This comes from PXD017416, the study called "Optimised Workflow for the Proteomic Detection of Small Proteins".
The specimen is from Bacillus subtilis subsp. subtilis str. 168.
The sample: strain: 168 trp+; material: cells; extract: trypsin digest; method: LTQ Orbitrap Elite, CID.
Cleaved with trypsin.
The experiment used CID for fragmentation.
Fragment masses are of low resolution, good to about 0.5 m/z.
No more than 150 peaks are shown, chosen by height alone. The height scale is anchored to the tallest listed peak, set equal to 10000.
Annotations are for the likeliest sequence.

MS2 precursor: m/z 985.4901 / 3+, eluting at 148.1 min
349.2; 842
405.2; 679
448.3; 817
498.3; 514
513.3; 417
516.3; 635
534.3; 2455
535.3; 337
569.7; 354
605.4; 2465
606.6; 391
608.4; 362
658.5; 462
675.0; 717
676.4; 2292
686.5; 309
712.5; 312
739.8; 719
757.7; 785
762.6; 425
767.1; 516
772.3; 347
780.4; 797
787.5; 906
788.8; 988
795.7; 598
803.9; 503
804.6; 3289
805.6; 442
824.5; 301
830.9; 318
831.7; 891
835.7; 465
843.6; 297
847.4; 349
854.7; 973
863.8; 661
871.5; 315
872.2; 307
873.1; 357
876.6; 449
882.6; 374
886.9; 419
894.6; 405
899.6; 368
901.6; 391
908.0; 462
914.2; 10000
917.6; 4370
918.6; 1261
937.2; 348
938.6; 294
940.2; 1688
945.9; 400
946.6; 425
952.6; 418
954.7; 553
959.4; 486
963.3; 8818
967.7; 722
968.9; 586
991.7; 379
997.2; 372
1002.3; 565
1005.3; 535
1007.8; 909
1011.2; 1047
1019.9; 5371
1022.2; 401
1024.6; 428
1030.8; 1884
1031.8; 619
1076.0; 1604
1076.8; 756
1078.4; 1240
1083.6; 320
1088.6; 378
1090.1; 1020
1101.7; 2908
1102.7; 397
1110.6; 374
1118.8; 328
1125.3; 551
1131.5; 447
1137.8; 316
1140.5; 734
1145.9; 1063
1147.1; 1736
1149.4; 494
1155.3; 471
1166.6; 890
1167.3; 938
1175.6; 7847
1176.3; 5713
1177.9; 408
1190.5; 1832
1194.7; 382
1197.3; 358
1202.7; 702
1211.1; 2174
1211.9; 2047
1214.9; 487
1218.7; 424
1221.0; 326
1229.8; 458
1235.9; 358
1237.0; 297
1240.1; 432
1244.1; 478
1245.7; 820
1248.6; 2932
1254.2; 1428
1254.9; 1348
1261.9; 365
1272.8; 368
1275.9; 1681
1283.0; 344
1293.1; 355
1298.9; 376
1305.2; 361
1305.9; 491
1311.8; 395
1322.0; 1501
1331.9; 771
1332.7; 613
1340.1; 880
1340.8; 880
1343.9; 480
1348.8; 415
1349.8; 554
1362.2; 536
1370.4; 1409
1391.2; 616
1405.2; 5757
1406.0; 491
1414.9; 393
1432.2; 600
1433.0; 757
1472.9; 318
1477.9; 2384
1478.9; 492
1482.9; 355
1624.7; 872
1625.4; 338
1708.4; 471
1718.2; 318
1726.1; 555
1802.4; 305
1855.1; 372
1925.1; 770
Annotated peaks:
405.2,y3
534.3,y4
605.4,y5
676.4,y6
804.6,y7
917.6,y8
1030.8,y9
1101.7,y10
1229.8,y11
1254.2,y22 2+
349.2,b3
448.3,b4
780.4,b7
894.6,b8
1007.8,b9
1235.9,b11
1348.8,b12
1624.7,b14
1925.1,b17
963.3,b17 2+
1019.9,b18 2+
1076.0,b19 2+
1175.6,b21 2+
1211.1,b22 2+
1275.9,b23 2+
1340.1,b24 2+
658.5,y6-H2O
787.5,y7-NH3
899.6,y8-H2O
876.6,b8-H2O
854.7,b15-H2O 2+
1477.9,y13 or b13
535.3,y4 isotope
606.6,y5 isotope
805.6,y7 isotope
918.6,y8 isotope
1031.8,y9 isotope
1102.7,y10 isotope
1237.0,b11 isotope
Best hit: [Carbamidomethyl]-GYAVGQFNLNNLEFTQAILQAAEEEK
Probability correct: 65%
Other candidates: anything else (35%)